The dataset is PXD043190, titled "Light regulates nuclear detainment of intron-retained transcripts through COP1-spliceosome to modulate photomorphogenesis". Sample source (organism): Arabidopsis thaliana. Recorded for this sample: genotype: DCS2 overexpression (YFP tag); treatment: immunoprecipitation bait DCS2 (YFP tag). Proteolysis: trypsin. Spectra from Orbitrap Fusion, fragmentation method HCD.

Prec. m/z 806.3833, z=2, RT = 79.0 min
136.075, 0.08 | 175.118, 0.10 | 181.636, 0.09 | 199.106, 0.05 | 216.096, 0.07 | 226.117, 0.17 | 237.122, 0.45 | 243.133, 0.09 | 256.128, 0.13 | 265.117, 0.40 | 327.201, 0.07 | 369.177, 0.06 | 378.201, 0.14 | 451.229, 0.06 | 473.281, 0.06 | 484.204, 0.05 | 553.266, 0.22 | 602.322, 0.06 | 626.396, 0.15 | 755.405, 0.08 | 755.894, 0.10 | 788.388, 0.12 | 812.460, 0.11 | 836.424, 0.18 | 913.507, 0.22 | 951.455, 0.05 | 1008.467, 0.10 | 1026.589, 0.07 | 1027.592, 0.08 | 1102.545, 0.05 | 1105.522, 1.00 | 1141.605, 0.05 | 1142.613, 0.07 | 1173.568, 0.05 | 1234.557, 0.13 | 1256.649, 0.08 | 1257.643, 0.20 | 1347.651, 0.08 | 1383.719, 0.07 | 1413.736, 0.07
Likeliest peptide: TYLEPGDSFELNAR [almost certain, 99%]
Mods: none
Elemental formula: C71H106N18O25
Monoisotopic mass: 1610.7577 Da
Mass error: -3.5 ppm
Share of listed intensity explained: 57%
Backbone bonds with an ion: 9 of 13
Peptide ends: one end was not made by the enzyme
Annotation: 175.12 y1, 473.28 y4, 602.32 y5, 836.42 y7, 951.46 y8, 1008.47 y9, 1105.52 y10, 553.27 y10(2+), 1234.56 y11, 1347.65 y12, 265.12 b2, 378.20 b3, 237.12 a2, 243.13 internal LE, 136.08 imm. Y